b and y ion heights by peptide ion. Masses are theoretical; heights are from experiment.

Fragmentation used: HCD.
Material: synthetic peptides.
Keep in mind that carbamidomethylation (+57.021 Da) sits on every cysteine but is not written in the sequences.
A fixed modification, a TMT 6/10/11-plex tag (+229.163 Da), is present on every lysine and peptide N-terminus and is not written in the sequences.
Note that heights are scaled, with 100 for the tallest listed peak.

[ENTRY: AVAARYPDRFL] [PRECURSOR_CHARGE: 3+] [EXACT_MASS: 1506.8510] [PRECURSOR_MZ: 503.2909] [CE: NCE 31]
   ProductMz    INTENSITY          ion
     132.102           17           y1
     279.170           12           y2
     301.207           13           b1
     324.179           19       y5(2+)
     349.729           82       b5(2+)
     400.276           27           b2
     405.711            6       y6(2+)
     431.261           20       b6(2+)
     435.271           53           y3
     471.313           53           b3
     519.280            2       y8(2+)
     537.301          100       b8(2+)
     542.350           19           b4
     550.298            8           y4
     554.799            4       y9(2+)
     604.333            9      y10(2+)
     615.351            2       b9(2+)
     647.351           61           y5
     810.414           23           y6
END

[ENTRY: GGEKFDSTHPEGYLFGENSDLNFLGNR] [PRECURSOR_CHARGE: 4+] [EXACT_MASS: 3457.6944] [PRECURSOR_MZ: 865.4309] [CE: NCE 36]
   ProductMz    INTENSITY          ion
     175.119           19           y1
     346.183           16           y3
     459.267           15           y4
     473.256           14           b3
     546.808           29       b6(2+)
     548.619           25      b11(3+)
     567.626           60      b12(3+)
     590.324            9       b7(2+)
     606.336           14           y5
     621.981           56      b13(3+)
     640.848           44       b8(2+)
     659.675           18      b14(3+)
     708.698            3      b15(3+)
     709.377          100       b9(2+)
     720.379           24           y6
     727.705            5      b16(3+)
     770.720            4      b17(3+)
     808.734            4      b18(3+)
     822.425           20      b11(2+)
     833.463           53           y7
     850.936           13      b12(2+)
     876.087            5      b20(3+)
     932.468           22      b13(2+)
     948.490           18           y8
     989.010           14      b14(2+)
    1035.522           18           y9
    1092.609           10           b6
    1149.565           20          y10
    1278.607            7          y11
    1335.629           39          y12
    1417.748            7           b9
    1482.697           29          y13
END

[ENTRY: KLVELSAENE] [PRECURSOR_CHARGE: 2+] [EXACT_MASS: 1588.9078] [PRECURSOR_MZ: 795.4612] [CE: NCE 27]
   ProductMz    INTENSITY          ion
     148.060            3           y1
     262.103           19           y2
     391.146            5           y3
     462.183            3           y4
     521.357           27       b5(2+)
     549.215            3           y5
     564.873           38       b6(2+)
     587.428            7           b1
     600.392           36       b7(2+)
     662.299            2           y6
     664.913          100       b8(2+)
     700.512            4           b2
     721.935           69       b9(2+)
     791.342            1           y7
     799.581            9           b3
     928.623           10           b4
    1041.707            9           b5
    1128.739            7           b6
    1199.776            6           b7
    1328.819            8           b8
END

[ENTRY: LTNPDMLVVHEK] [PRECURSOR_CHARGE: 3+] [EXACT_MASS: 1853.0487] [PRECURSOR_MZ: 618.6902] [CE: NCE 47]
   ProductMz    INTENSITY          ion
     321.692           26       y3(2+)
     343.254           31           b1
     371.226            1       y4(2+)
     376.276           60           y1
     444.302           28           b2
     505.318           67           y2
     558.345           89           b3
     642.377           26           y3
     655.398            4           b4
     741.446            9           y4
     770.425          100           b5
     840.514            2           y5
     901.465           24           b6
    1014.549            7           b7
END

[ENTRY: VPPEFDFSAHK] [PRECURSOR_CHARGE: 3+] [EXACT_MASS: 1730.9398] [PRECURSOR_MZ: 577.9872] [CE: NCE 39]
   ProductMz    INTENSITY          ion
     257.171           74       y2(2+)
     292.690           15       y3(2+)
     329.239           95           b1
     336.206           16       y4(2+)
     376.276          100           y1
     409.740           16       y5(2+)
     426.291           10           b2
     467.253            3       y6(2+)
     513.335           63           y2
     540.787            3       y7(2+)
     584.372           27           y3
     605.309            2       y8(2+)
     652.387           52           b4
     653.835            7       y9(2+)
     671.404           27           y4
     702.361           20      y10(2+)
     799.455            6           b5
     818.472            9           y5
     914.482           30           b6
     933.499            3           y6
    1061.551            2           b7
    1080.568            2           y7
    1148.583            2           b8
    1219.620            1           b9
    1306.663            1           y9
END

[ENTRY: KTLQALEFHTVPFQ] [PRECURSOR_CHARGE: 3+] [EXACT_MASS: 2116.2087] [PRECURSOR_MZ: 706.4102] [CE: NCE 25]
   ProductMz    INTENSITY          ion
     147.076           11           y1
     294.145            7           y2
     391.198          100           y3
     401.284            3       b3(2+)
     465.313            1       b4(2+)
     490.266            4           y4
     500.831            1       b5(2+)
     557.373            1       b6(2+)
     621.895            7       b7(2+)
     695.429           10       b8(2+)
     763.958           17       b9(2+)
     814.482           31      b10(2+)
     864.016           50      b11(2+)
     986.077            1      b13(2+)
END

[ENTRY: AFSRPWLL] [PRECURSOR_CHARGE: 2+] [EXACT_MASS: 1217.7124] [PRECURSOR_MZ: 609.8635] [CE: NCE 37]
   ProductMz    INTENSITY          ion
     132.102           14           y1
     245.186           36           y2
     301.207           61           b1
     346.208          100       b4(2+)
     394.734            9       b5(2+)
     448.276           61           b2
     487.774           52       b6(2+)
     528.318           34           y4
     535.308           41           b3
     544.316           55       b7(2+)
     684.419            7           y5
     691.409           25           b4
     771.451           41           y6
     918.520           57           y7
END

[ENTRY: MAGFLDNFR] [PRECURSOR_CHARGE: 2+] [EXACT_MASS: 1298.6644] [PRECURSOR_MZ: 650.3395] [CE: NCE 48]
   ProductMz    INTENSITY          ion
     175.119          100           y1
     276.132           24       y4(2+)
     322.187           25           y2
     361.211           58           b1
     432.248           36           b2
     436.230           93           y3
     489.269           87           b3
     551.257            7           y4
     636.338           57           b4
     664.341            4           y5
     749.422            6           b5
     811.410            2           y6
     864.449           17           b6
     939.468            5           y8
     978.492            4           b7
END

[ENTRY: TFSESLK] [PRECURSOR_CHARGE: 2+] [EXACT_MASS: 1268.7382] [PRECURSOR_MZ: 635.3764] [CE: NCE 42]
   ProductMz    INTENSITY          ion
     331.218           80           b1
     376.276          100           y1
     478.286           31           b2
     489.360           30           y2
     565.318           28           b3
     576.392           45           y3
     694.361           47           b4
     705.434           15           y4
     781.393           38           b5
     792.466           24           y5
     894.477           11           b6
     939.535           21           y6
END

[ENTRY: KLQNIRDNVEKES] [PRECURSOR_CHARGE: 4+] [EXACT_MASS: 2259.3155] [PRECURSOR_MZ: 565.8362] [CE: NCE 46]
   ProductMz    INTENSITY          ion
     106.050           12           y1
     294.218           41       b1(2+)
     350.760           29       b2(2+)
     404.604            4       b6(3+)
     414.789           62       b3(2+)
     442.947           17       b7(3+)
     471.810          100       b4(2+)
     480.961            7       b8(3+)
     513.984            2       b9(3+)
     528.352           22       b5(2+)
     556.998            8      b10(3+)
     587.428           15           b1
     592.350           32           y3
     606.403            3       b6(2+)
     663.917           11       b7(2+)
     720.938           11       b8(2+)
     721.393           26           y4
     770.472            5       b9(2+)
     820.461           11           y5
     828.571            3           b3
     834.994            8      b10(2+)
     934.504            6           y6
     942.614            6           b4
    1049.531            5           y7
END

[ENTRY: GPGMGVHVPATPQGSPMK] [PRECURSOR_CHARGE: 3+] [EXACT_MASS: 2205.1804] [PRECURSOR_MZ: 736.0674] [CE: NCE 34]
   ProductMz    INTENSITY          ion
     287.192            2           b1
     302.688            2       y3(2+)
     376.276           12           y1
     433.231          100       b7(2+)
     441.266            1           b3
     482.765           25       b8(2+)
     487.271           22       y7(2+)
     507.316            3           y2
     531.292            2       b9(2+)
     537.794            5       y8(2+)
     566.810            5      b10(2+)
     572.306            4           b4
     604.369           46           y3
     617.334            3      b11(2+)
     621.839            8      y10(2+)
     629.328           16           b5
     671.374            1      y11(2+)
     691.401            8           y4
     728.396           61           b6
     748.422           22           y5
     865.455           34           b7
     876.481            4           y6
     964.524           18           b8
     973.534           34           y7
    1074.582            3           y8
    1145.619            2           y9
    1233.661            1          b11
    1242.671           18          y10
END

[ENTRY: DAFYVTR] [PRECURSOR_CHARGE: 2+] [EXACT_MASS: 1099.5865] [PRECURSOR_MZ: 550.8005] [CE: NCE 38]
   ProductMz    INTENSITY          ion
     175.119           86           y1
     276.167           10           y2
     345.197           38           b1
     375.235            6           y3
     416.234           30           b2
     538.298            9           y4
     563.303          100           b3
     685.367            9           y5
     726.366           91           b4
     756.404           61           y6
     825.434           28           b5
     926.482           10           b6
END

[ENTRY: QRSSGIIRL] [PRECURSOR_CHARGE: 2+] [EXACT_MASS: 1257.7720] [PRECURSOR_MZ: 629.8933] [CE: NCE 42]
   ProductMz    INTENSITY          ion
     132.102           12           y1
     288.203           28           y2
     344.701            9       b4(2+)
     358.229           34           b1
     373.211           19       b5(2+)
     429.753           53       b6(2+)
     451.283           12       y8(2+)
     486.295           59       b7(2+)
     514.330           22           b2
     564.346          100       b8(2+)
     658.425           19           y6
     858.500           47           b6
     971.584           62           b7
END